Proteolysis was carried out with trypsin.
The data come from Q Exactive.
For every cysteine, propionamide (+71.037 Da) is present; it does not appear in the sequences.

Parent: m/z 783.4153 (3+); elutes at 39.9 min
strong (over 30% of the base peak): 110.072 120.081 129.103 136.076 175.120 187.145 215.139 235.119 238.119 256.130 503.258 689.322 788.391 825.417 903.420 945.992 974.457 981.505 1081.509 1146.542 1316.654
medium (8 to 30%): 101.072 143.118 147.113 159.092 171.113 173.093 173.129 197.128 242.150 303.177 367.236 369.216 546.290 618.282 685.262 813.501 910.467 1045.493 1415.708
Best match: ATTLAAGLPHVGLTAADVADAEQR - 99%
Modified residues: none | Formula: C100H166N30O35 | Matched intensity: 72% | Bonds covered: 17 of 23 | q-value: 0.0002 | Neutral mass: 2347.224 Da | Residues the ladder does not order: A1-T2, T3-L4, G7-L8, P9-H10, G12-L13, A21-E22
Identified fragments:
mz,ion
256.130,b3-H2O
825.417,y16^2+
1316.654,y13
235.119,internal PH
503.258,y4
187.145,internal TL-CO
689.322,y6
175.120,y1
981.505,y20^2+
788.391,y7
215.139,internal TL
903.420,y8
1146.542,y11
110.072,imm(H)
945.992,y19^2+
974.457,y9
143.118,internal GL-CO
1415.708,y14
101.072,imm(Q)
303.177,y2
369.216,b4-H2O
618.282,y5
197.128,internal TL-H2O
173.093,b2
1045.493,y10
242.150,internal AGL
171.113,internal GL
910.467,y18^2+